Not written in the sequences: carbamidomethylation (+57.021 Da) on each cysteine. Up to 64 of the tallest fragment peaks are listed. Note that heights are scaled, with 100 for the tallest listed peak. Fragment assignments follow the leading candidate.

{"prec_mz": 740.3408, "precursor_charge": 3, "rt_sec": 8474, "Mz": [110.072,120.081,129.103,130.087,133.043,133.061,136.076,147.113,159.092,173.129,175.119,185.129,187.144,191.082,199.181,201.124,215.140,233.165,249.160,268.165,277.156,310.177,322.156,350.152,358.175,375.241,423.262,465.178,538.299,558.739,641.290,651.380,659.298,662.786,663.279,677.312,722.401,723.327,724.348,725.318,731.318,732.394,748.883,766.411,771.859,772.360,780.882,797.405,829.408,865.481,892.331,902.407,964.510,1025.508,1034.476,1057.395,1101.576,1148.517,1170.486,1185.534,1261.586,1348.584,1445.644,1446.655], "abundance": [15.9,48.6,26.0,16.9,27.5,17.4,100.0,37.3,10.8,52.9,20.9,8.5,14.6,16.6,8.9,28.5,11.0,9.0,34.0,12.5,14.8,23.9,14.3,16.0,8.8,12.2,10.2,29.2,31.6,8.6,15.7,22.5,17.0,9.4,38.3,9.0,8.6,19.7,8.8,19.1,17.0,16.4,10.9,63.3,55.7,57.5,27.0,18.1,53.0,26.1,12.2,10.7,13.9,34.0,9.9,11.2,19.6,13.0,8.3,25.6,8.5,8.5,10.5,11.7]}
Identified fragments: 175.119 = y1 | 375.241 = y3 | 538.299 = y4 | 651.380 = y5 | 766.411 = y6 | 865.481 = y7 | 1025.508 = y8 | 1185.534 = y9 | 1445.644 = y11 | 723.327 = y11^2 | 771.859 = y12^2 | 201.124 = b2 | 677.312 = b8 | 1034.476 = b11 | 659.298 = b8-H2O | 173.129 = a2 | 358.175 = int PPY | 133.043 = immonium C(cam) | 136.076 = immonium Y | 772.360 = y12^2 isotope | 1446.655 = y11 isotope
Peptide: SIGSSGTSPPYCCVDLYSLR
ID confidence: near certain
Mods: only the fixed ones
Formula: C94H147N25O33S2
Explained intensity: 46%
Cleavages seen: 11 of 19
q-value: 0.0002
Observed mass: 2218.001 Da
Order not shown by the fragments: S1-I2, G3-S8, P10-Y11, S18-L19

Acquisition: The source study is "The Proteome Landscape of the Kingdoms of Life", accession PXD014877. Sample details: organism: Gallus gallus; fraction: high-pH fraction 7. Digestion: trypsin. Run on Q Exactive, fragmented with HCD.